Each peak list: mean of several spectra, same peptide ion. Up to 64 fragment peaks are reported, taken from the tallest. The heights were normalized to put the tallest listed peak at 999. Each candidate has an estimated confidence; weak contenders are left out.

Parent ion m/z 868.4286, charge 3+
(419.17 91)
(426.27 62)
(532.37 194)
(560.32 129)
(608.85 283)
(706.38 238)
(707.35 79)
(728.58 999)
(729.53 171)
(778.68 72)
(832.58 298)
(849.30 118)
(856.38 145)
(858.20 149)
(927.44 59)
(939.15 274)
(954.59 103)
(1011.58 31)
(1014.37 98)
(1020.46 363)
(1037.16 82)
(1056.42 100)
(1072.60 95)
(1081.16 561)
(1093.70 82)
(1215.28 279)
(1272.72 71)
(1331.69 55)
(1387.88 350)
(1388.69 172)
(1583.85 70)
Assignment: (+304.21)-NLPVPEGC(+57.02)TDPVAENFDPTAR (99%)
Explained intensity: 64% | Source protein: Ribulose bisphosphate carboxylase/oxygenase activase, chloroplastic (RCA, P10896) | Species: Arabidopsis thaliana
Ion assignments:
  706.38 y6
  1020.46 y9
  560.32 y10^2
  608.85 y11^2
  1331.69 y12
  419.17 b1
  532.37 b2
  728.58 b4
  954.59 b6
  1011.58 b7
  1272.72 b9
  1387.88 b10
  1583.85 b12
  1215.28 b20^2
  426.27 y4-H2O
  707.35 y6 iso1
  729.53 b4 iso1
  1388.69 b10 iso1

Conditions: The biological material was derived from Arabidopsis thaliana. The method of fragmentation was CID. The fragment scans are low resolution (about ±0.5 m/z).